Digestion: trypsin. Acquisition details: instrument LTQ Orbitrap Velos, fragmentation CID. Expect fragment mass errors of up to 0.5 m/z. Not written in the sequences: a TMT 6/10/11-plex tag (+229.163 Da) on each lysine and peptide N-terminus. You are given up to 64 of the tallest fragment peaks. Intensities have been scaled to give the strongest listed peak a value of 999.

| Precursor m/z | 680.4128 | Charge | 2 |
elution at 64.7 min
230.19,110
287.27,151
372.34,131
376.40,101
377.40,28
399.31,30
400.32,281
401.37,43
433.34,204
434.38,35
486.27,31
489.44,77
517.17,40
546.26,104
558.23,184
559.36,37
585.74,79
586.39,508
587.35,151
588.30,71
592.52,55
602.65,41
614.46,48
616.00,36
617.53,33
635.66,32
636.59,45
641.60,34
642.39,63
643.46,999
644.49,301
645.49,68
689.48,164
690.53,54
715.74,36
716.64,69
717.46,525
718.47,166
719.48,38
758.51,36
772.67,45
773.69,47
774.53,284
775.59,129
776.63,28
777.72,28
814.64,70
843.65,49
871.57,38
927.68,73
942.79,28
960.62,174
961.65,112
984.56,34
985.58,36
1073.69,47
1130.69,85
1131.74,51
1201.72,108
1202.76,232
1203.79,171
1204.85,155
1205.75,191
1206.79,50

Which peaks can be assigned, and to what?
y_1 +K (376.40); y_2 +G (433.34); y_3 +L (546.26); y_4 +P (643.46); y_5 +M (774.53); y_6 +W (960.62); y_7 +L (1073.69); b_1 +G (287.27); b_2 +L (400.32); b_3 +W (586.39); b_4 +M (717.46); b_5 +P (814.64); b_6 +L (927.68); b_7 +G (984.56); a_2 (372.34); a_4 (689.48); y_1 13C (377.40); b_2 13C (401.37); y_2 13C (434.38); b_3 13C (587.35); y_4 13C (644.49); b_4 13C (718.47); y_5 13C (775.59); y_6 13C (961.65)

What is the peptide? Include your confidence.
  GLWMPLGK, probability 99%